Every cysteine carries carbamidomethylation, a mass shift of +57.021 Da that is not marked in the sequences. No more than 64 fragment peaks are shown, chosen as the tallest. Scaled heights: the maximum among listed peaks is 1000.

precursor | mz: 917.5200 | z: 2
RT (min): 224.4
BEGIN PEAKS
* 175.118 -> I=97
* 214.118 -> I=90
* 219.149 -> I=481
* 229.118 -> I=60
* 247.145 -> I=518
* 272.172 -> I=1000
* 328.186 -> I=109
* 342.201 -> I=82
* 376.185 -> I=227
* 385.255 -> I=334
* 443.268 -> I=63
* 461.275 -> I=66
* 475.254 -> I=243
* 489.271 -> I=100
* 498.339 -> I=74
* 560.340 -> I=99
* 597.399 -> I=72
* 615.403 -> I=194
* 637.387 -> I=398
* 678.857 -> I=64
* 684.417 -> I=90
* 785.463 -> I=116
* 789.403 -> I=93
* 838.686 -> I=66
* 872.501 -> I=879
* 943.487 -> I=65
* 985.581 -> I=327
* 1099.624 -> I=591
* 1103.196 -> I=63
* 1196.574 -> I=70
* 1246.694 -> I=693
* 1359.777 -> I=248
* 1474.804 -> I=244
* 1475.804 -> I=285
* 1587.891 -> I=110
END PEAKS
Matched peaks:
y1 175.118
y2 272.172
y3 385.255
y4 498.339
y5 684.417
y6 785.463
y7 872.501
y8 985.581
y9 1099.624
y10 1246.694
y11 1359.777
y12 1474.804
y13 1587.891
b2 247.145
b4 475.254
a2 219.149
int LD 229.118
int LDL 342.201
int FLD 376.185
int FLDL 489.271
y12 M+1 1475.804
Peptide call: VFLDLFNLSTWLIPR
Reliability: 99%
Not ruled out: none
Mods: none | Elemental formula: C90H136N20O21 | Calculated mass: 1833.0189 Da | Error: +3.6 ppm | Taxon: Caenorhabditis elegans | Stretches of unproven order: V1-F2

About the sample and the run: Sampled organism(s): Caenorhabditis elegans. Sample conditions: material: whole worms; extract: tryptic digest of worm lysate. Protease for the digest: trypsin. What were the spectra measured on? Q Exactive.